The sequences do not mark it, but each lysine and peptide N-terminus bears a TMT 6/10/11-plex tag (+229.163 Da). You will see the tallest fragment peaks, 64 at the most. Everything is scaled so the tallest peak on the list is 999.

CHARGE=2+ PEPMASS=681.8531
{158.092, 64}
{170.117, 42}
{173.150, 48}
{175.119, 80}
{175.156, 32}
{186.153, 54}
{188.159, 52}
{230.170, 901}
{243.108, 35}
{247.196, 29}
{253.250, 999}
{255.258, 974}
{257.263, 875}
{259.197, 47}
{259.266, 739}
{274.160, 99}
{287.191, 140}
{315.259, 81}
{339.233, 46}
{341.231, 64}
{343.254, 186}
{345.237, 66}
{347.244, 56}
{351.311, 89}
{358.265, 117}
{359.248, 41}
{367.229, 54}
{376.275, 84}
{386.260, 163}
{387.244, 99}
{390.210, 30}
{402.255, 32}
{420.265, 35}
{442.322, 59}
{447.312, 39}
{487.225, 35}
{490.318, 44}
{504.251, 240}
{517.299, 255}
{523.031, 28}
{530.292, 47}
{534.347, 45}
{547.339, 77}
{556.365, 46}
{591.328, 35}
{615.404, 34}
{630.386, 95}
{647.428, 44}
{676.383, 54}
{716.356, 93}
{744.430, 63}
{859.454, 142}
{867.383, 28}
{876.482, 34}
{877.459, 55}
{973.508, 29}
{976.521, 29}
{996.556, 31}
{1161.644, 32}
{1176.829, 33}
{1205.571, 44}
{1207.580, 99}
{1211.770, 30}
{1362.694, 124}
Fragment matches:
whole tag 230.170
b3 517.299
y4 504.251
b2 386.260
b6 859.454
b1 287.191
precursor 1362.694
a2 358.265
b4 630.386
y1 175.119
y1-NH3 158.092
b5 744.430
a1 259.197
y4-NH3 487.225
y3 390.210
First choice: GVMLNDNQSR
Conf.: 99%
Monoisotopic mass: 1361.6924 Da
Precursor error: -0.6 ppm
Intensity explained: 29%
Cleavages seen: 8 of 9
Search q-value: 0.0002
Order not shown by the fragments: Q8-S9

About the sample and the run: The analysed material came from Lathyrus oleraceus subsp. oleraceus. The sample: material: seed protein isolate. Peptides were produced with trypsin as the protease. Data acquired on Q Exactive.